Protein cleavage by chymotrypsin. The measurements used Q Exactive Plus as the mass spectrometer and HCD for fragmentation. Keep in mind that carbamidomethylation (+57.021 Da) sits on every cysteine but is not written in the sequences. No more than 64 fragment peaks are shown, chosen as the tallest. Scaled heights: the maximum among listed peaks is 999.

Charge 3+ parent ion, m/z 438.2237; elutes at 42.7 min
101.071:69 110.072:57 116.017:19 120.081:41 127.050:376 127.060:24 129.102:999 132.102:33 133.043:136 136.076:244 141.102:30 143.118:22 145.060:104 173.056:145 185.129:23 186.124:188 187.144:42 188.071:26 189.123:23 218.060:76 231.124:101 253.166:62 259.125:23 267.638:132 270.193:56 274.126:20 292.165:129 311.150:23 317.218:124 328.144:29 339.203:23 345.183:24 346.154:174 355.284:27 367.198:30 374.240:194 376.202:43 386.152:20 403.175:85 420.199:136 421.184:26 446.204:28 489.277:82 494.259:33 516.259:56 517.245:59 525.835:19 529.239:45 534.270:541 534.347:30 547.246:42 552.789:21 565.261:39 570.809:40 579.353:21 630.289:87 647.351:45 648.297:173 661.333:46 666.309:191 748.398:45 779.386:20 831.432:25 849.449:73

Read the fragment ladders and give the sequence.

Precursor m/z 438.2237 at 3+ works out to 1311.649 Da neutral mass.

We read the y series from the C-terminus, starting from water plus a proton (19.018):
y1 132.102: +113.084 = L/I
y2 189.123: +57.021 = G
y3 317.218: +128.095 = K
y4 374.240: +57.022 = G
y5 534.270: +160.030 = C(+57.02)
y6 647.351: +113.081 = L/I
y7 748.398: +101.047 = T
y8 849.449: +101.051 = T
Mass difference, last y ion to MH+: 463.21 = a gap that this step does not resolve

The b series goes from the N-terminus, and its starting value is a proton (1.007):
b2 173.056: +172.049 = a gap that fits D + G (order open)
b? 565.261: +392.205 = a gap that this step does not resolve
b? 666.309: +101.048 = T
b? 779.386: +113.077 = L/I

The complement of y 849.449 lies 291.16 from b 173.056: a gap that fits K + Y (order open)

These steps get as far as {172.049}{291.16}TTLCGKGL, leaving the gaps open. L is written for L/I.

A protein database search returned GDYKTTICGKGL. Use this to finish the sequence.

GD accounts for the 172.049 gap (calc. 172.048).
YK accounts for the 291.16 gap (calc. 291.158).
Calculated mass 1311.649 Da; observed 1311.649 Da.

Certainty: 0.99
Peak assignments: {"y(1)": 132.102, "imm. C(cam)": 133.043, "imm. Y": 136.076, "a(2)": 145.060, "b(2)": 173.056, "GK internal": 186.124, "y(2)": 189.123, "CG internal": 218.060, "y(5)-NH3++": 259.125, "y(5)++": 267.638, "b(5)-H2O++": 274.126, "YK internal": 292.165, "y(3)": 317.218, "CGK internal": 346.154, "y(4)": 374.240, "CGKG internal": 403.175, "b(4)-H2O": 446.204, "y(9)++": 489.277, "YKTT internal": 494.259, "y(5)-NH3": 517.245, "y(5)": 534.270, "b(5)-H2O": 547.246, "b(5)": 565.261, "y(10)++": 570.809, "y(6)": 647.351, "b(6)-H2O": 648.297, "b(6)": 666.309, "y(7)": 748.398, "b(7)": 779.386, "y(8)-H2O": 831.432, "y(8)": 849.449}